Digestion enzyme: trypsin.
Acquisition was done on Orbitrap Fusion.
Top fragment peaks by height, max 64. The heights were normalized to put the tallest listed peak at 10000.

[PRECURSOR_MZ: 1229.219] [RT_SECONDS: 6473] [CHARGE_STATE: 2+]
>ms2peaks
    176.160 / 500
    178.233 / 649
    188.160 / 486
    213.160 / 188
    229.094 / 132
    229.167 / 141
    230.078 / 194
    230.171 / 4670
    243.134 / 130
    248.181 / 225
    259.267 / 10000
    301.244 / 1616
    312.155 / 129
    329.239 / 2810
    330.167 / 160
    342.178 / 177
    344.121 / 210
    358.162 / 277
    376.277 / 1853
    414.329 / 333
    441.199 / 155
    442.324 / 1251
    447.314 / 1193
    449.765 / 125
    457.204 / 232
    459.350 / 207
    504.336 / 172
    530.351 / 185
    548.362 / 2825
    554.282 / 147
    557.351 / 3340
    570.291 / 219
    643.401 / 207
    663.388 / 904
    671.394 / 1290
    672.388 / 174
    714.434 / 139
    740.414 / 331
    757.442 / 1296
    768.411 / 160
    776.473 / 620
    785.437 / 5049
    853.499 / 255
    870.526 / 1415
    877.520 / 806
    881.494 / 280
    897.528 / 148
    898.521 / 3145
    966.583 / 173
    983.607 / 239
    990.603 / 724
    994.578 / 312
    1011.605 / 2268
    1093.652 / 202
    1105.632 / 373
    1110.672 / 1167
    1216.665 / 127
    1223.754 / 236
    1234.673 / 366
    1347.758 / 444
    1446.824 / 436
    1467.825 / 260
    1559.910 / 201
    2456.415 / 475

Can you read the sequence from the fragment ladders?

Precursor m/z 1229.219, charge 2+, neutral mass 2456.423 Da.

y fragments, read from the C-terminus, starting with one water and one proton (19.018):
y1 376.277: +357.259 = K(+229.16)
y2 447.314: +71.037 = A
y3 548.362: +101.048 = T
y4 663.388: +115.026 = D
y5 776.473: +113.085 = L/I
y6 877.520: +101.047 = T
y7 990.603: +113.083 = L/I
y8 1105.632: +115.029 = D
y9 1234.673: +129.041 = E
y10 1347.758: +113.085 = L/I
y11 1446.824: +99.066 = V
y12 1559.910: +113.086 = L/I
MH+ exceeds the last y ion by 897.52, corresponding to a stretch of undetermined residues

b series, N-terminal end first, starting from the mass of a proton (1.007):
b1 329.239: +328.232 = V with the terminal +229.16
b2 442.324: +113.085 = L/I
b3 557.351: +115.027 = D
b4 671.394: +114.043 = N
b5 785.437: +114.043 = N
b6 898.521: +113.084 = L/I
b7 1011.605: +113.084 = L/I
b8 1110.672: +99.067 = V
b9 1223.754: +113.082 = L/I
b11 1467.825: +244.071 = a gap (could be D + E, or M(+15.99) + P, in either order)

The peptide comes out as [TMT6plex]-VIDNNIIVLEDLTLDTAK[TMT6plex], calculated mass 2456.414 Da. The steps do not tell L from I, so the letters chosen there are not shown by the ladders.

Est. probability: 99%
Peak identities: 213.160 = int. IV; 229.094 = int. NN; 230.078 = int. DN; 230.171 = whole tag; 243.134 = int. LE; 301.244 = a1; 312.155 = int. DLT-H2O; 329.239 = b1; 330.167 = int. DLT; 342.178 = int. NNI; 344.121 = int. DNN; 358.162 = int. LED; 376.277 = y1; 414.329 = a2; 442.324 = b2; 447.314 = y2; 457.204 = int. IDNN; 530.351 = y3-H2O; 548.362 = y3; 557.351 = b3; 643.401 = a4; 663.388 = y4; 671.394 = b4; 757.442 = a5; 768.411 = b5-NH3; 776.473 = y5; 785.437 = b5; 870.526 = a6; 877.520 = y6; 881.494 = b6-NH3; 898.521 = b6; 983.607 = a7; 990.603 = y7; 994.578 = b7-NH3; 1011.605 = b7; 1093.652 = b8-NH3; 1105.632 = y8; 1110.672 = b8; 1216.665 = y9-H2O; 1223.754 = b9; 1234.673 = y9; 1347.758 = y10; 1446.824 = y11; 1467.825 = b11; 1559.910 = y12